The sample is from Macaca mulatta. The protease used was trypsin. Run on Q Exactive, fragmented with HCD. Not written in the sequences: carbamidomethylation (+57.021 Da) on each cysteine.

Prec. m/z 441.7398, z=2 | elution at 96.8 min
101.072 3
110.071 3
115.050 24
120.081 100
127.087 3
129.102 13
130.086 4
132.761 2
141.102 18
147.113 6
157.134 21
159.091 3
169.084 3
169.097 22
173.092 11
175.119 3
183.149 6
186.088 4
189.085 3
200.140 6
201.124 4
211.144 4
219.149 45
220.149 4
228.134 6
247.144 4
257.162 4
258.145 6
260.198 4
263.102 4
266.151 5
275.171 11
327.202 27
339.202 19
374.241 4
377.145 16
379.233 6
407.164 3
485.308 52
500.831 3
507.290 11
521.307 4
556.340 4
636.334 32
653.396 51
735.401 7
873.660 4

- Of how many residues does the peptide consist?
  Residues: 7.

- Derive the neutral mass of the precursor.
  Using (m/z − 1.00728) × 2, the mass is 881.465 Da.

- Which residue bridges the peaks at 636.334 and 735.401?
  The gap equals 99.067 and corresponds to valine (V), which has a residue mass of 99.068.

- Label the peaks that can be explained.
  120.081 is immonium F, 129.102 is y1-H2O, 130.086 is y1-NH3, 147.113 is y1, 219.149 is a2, 247.144 is b2, 260.198 is y2, 374.241 is y3, 377.145 is internal DFN, 521.307 is y4, 636.334 is y5, 735.401 is y6

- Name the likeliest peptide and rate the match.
  FVDFNIK
Est. probability: 0.99